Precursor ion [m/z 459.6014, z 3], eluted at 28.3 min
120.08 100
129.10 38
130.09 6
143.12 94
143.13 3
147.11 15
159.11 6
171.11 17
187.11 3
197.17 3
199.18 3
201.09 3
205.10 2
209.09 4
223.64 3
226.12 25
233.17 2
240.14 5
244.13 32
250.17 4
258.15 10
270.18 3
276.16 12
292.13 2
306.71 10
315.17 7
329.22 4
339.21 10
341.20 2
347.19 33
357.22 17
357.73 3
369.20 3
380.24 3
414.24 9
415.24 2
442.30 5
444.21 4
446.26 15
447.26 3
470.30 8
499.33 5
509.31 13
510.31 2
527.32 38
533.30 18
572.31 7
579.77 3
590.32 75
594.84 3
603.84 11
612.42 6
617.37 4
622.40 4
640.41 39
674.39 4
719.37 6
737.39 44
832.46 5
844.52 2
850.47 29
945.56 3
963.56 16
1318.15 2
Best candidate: GIDKILFGSVAEK - 0.99
Modified residues: none
Molecular formula: C63H105N15O19
Theoretical neutral mass: 1375.7711 Da
Residues whose order the peaks leave open: G1-I2, D3-K4
Peaks accounted for:
mz,ion
120.08,F immonium
129.10,y1-18
130.09,y1-17
143.12,a2
147.11,y1
171.11,b2
201.09,int AE
205.10,int FG
244.13,int DK
258.15,a3
276.16,y2
292.13,int FGS
315.17,int GSVA
347.19,y3
357.22,int IDK
369.20,y7^2
414.24,b4
446.26,y4
470.30,int IDKI
499.33,a5
509.31,b5-18
527.32,b5
533.30,y5
572.31,y6-18
590.32,y6
594.84,y11-18^2
603.84,y11^2
622.40,b6-18
640.41,b6
719.37,y7-18
737.39,y7
832.46,y8-18
850.47,y8
963.56,y9

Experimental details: The sample: material: cells; genotype: wild type; treatment: electron donor: ethanol; dose: 20 mM; medium: sulfate basal medium with cobalt and vitamin B12; time: mid-exponential phase. The peptides come from proteins digested with trypsin. The instrument was Orbitrap Exploris 480, and the fragmentation method was HCD.